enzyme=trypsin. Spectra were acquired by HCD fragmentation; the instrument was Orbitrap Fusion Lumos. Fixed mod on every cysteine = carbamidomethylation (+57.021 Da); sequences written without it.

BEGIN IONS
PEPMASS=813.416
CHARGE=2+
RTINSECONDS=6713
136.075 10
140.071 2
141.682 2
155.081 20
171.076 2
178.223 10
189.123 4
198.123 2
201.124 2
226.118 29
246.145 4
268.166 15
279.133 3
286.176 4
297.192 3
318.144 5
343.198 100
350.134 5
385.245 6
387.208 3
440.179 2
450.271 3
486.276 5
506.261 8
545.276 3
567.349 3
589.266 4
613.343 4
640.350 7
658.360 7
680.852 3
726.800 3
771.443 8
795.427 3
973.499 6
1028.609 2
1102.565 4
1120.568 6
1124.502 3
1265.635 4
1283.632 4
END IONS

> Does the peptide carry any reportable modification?
Nope.

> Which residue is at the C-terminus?
Valine (V).

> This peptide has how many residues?
The peptide is 15 residues long.

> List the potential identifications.
ATLVCLISDFYPGAV
Match confidence: firm

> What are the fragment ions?
m/z 189.123: y(2)
m/z 246.145: y(3)
m/z 343.198: y(4)
m/z 506.261: y(5)
m/z 286.176: b(3)
m/z 385.245: b(4)
m/z 545.276: b(5)
m/z 658.360: b(6)
m/z 771.443: b(7)
m/z 973.499: b(9)
m/z 1120.568: b(10)
m/z 1283.632: b(11)
m/z 155.081: b(2)-18
m/z 268.166: b(3)-18
m/z 640.350: b(6)-18
m/z 1102.565: b(10)-18
m/z 1265.635: b(11)-18
m/z 201.124: int(IS)
m/z 226.118: int(PGA)
m/z 318.144: int(YPG)
m/z 350.134: int(SDF)
m/z 387.208: int(CLI)
m/z 486.276: int(LVCL)
m/z 136.075: imm. Y

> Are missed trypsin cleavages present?
Zero.

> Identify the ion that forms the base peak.
That's y(4) at m/z 343.198, in other words the last 4 residues (PGAV), charge 1+.

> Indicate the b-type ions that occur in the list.
b3, b4, b5, b6, b7, b9, b10 and b11.

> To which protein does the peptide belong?
Immunoglobulin lambda-1 light chain (P0DOX8), residues 134 to 148; number of other genes with the same peptide: 5.